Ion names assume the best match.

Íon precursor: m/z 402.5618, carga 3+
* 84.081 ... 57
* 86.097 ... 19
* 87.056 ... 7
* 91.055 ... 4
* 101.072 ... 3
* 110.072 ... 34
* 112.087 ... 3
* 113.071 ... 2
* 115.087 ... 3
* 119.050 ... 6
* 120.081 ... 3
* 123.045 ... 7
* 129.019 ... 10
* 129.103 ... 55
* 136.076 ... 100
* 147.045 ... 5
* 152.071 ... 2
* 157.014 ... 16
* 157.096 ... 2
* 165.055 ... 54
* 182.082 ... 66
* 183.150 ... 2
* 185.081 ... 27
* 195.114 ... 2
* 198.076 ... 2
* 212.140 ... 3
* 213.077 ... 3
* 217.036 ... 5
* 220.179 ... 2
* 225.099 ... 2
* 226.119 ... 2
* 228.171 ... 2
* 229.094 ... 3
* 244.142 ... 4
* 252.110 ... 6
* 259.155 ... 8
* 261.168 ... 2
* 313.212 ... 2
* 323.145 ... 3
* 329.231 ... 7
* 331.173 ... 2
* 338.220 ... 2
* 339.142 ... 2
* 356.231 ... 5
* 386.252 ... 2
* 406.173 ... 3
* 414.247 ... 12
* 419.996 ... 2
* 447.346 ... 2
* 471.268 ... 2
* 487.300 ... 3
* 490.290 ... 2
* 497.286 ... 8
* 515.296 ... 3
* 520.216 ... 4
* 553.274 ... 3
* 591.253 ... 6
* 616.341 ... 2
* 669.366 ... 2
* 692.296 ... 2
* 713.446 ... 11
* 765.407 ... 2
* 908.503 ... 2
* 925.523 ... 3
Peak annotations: 182.08 [y1 +Y]; 228.17 [b2 +KV]; 356.23 [b3 +Q]; 925.52 [b9]; 338.22 [b3-H2O]; 908.50 [b9-NH3]; 84.08 [immonium K-NH3]; 87.06 [immonium N]; 101.07 [immonium Q]; 136.08 [immonium Y]
Candidate: KVQKGVNNGVY
Estimated probability: 90%
Modified residues: none
Chemical formula: C53H88N16O16
Calculated monoisotopic mass: 1204.6564 Da
Mass error: +5.9 ppm
Cleavages seen: 4 of 10
Measured neutral mass: 1204.664 Da
Residues the ladder does not order: K1-V2, K4-G9

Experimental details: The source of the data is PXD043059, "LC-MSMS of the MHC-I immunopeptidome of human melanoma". The analysed material came from Homo sapiens. Experimental condition: extract: MHC class I immunoprecipitated peptides. Which protease was used? None; the peptides were measured undigested. Tandem mass spectra were obtained on orbitrap.